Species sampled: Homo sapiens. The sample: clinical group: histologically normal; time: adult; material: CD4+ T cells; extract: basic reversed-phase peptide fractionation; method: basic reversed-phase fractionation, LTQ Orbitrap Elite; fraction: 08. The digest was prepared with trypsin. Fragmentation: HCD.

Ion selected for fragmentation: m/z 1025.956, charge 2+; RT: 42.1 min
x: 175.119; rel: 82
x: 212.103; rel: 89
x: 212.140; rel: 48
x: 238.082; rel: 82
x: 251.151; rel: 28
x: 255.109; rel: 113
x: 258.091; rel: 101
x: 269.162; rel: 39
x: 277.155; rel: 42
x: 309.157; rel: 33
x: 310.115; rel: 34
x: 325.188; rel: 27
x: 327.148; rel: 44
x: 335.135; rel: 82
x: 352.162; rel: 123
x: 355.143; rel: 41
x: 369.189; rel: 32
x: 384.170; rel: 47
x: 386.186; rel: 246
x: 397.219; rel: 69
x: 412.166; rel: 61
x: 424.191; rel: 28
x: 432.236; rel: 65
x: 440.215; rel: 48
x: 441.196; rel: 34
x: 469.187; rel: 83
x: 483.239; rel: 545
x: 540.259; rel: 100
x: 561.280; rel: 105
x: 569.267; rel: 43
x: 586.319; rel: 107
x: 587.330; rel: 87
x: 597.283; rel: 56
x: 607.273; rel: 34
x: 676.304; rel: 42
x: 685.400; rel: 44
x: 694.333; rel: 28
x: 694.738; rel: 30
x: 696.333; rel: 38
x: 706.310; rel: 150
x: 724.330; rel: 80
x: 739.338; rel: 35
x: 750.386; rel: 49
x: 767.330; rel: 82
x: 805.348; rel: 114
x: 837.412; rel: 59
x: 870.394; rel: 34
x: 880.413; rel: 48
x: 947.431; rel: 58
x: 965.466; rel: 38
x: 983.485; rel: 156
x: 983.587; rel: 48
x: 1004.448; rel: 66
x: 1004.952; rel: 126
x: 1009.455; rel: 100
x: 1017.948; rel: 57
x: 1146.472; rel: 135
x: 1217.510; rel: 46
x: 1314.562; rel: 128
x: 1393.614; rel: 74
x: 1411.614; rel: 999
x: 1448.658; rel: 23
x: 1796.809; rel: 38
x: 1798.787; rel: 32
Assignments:
  175.12 y1 +R
  432.24 y3 +AW
  561.28 y4 +E
  676.30 y5 +D
  805.35 y6 +E
  1146.47 y9 +PED
  1217.51 y10 +A
  1314.56 y11 +P
  1411.61 y12 +P
  706.31 y12++
  1796.81 y15 +PC[+57.0215]K
  947.43 y16++ +P
  255.11 b3 +[+43.0058]-GGP
  352.16 b4 +P
  1393.61 y12-H2O
  355.14 internal PPC[+57.0215]
  386.19 internal PC[+57.0215]K
  412.17 internal GPPC[+57.0215]
  483.24 internal PPC[+57.0215]K
  607.27 internal PPAPED
Possible peptides:
  [+43.0058]-GGPPC[+57.0215]KPPAPEDEDEAWR (prob. 90%)
Modified residues: carbamylation on the N-terminus and carbamidomethylation on C5
Calculated monoisotopic mass: 2049.8851 Da
Share of listed intensity explained: 56%
Protein match: Protein PRRC2A (PRRC2A, P48634)
Residues: 433-450
Protein's organism: Homo sapiens
Precursor neutral mass: 2049.897 Da